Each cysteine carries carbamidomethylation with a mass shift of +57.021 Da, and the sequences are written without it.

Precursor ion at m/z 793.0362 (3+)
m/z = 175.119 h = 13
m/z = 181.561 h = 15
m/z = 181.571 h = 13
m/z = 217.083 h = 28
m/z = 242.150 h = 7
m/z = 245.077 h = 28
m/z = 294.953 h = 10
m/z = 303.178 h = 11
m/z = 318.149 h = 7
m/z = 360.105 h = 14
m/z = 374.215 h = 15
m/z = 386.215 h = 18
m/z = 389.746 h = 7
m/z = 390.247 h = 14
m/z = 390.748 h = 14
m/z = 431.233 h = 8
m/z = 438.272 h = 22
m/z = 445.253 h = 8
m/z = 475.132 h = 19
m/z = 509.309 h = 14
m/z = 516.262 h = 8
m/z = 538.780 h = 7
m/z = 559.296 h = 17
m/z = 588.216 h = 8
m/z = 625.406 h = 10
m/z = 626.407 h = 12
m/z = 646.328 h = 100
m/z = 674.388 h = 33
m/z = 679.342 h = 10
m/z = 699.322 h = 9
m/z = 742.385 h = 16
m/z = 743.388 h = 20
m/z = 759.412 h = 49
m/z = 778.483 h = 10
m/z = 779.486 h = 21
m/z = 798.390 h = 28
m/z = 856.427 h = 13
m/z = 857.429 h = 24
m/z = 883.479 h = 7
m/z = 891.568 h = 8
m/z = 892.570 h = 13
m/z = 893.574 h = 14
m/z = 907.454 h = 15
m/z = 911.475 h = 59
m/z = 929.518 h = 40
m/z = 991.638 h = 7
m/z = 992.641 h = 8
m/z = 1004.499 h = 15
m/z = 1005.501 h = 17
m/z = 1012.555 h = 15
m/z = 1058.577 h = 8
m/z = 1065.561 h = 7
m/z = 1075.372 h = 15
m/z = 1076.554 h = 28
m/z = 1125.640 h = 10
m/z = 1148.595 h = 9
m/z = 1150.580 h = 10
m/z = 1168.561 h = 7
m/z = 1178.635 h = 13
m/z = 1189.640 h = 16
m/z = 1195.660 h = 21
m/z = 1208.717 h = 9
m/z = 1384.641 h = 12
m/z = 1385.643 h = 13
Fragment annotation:
175.119: y1
303.178: y3
374.215: y4
445.253: y5
559.296: y6
646.328: y7
759.412: y8
929.518: y9
1076.554: y10
538.780: y10^2+
1189.640: y11
245.077: b2
360.105: b3
475.132: b4
588.216: b5
1075.372: b9
742.385: y8-17
1012.555: y10-64
1125.640: y11-64
217.083: a2
318.149: internal-M[+15.9949]K[+42.0106]
431.233: internal-LM[+15.9949]K[+42.0106]
Potential peptides:
1. DEDDLDENELLM[+15.9949]K[+42.0106]ISNAAGAR, 0.99
Chemical formula: C96H157N27O41S
Theoretical neutral mass: 2376.0751 Da
Precursor mass error: +4.9 ppm
Share of listed intensity explained: 44%
Bond coverage: 15 of 20
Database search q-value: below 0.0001
Protein: Actin-binding protein (ABP1, P15891)
Position in protein: 122-142
Organism: Saccharomyces cerevisiae
Observed mass: 2376.087 Da

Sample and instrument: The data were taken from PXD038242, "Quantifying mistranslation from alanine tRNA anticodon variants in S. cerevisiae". Species sampled: Saccharomyces cerevisiae. Recorded for this sample: material: cells; medium: medium lacking leucine and uracil. Digested with trypsin. Instrument = Orbitrap Eclipse; fragmentation = HCD.